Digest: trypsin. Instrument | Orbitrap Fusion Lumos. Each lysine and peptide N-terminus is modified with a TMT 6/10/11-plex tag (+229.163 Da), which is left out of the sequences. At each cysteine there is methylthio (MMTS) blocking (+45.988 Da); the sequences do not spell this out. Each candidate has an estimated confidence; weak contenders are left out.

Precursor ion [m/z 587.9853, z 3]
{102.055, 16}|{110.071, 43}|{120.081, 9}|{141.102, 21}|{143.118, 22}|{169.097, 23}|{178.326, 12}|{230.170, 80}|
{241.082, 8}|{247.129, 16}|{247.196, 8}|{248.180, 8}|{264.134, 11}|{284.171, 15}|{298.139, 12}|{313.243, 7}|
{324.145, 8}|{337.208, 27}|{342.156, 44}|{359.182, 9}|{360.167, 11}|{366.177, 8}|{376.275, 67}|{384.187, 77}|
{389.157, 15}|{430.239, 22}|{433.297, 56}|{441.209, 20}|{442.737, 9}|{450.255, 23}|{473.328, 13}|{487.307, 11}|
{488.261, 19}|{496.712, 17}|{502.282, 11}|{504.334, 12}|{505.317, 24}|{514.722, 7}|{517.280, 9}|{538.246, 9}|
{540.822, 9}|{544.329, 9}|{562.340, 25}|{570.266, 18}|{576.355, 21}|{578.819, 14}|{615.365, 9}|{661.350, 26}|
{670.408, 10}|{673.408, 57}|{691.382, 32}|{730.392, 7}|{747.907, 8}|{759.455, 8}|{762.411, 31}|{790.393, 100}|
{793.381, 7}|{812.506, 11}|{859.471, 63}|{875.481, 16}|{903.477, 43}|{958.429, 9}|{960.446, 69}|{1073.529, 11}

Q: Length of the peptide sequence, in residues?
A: Peptide length = 12 residues.

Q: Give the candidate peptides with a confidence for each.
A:
1) YGPNELPAEEGK | near certain, 99%

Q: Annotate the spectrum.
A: 102.055: E immonium | 230.170: intact tag | 298.139: internal PAE | 376.275: y_1+ | 430.239: y_6++ | 433.297: y_2+ | 450.255: b_2+ | 544.329: y_3-H2O+ | 562.340: y_3+ | 661.350: b_4+ | 691.382: y_4+ | 790.393: b_5+ | 859.471: y_6+ | 875.481: a_6+ | 903.477: b_6+

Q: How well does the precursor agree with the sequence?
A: Referenced to the computed m/z of 587.9856, the error is -0.6 ppm.

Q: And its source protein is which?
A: Sarcoplasmic/endoplasmic reticulum calcium ATPase 1 (Atp2a1, Q8R429), residues 36 to 47.

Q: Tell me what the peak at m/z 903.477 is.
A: That peak, m/z 903.477, is b_6+: the first 6 residues (YGPNEL), charge 1+.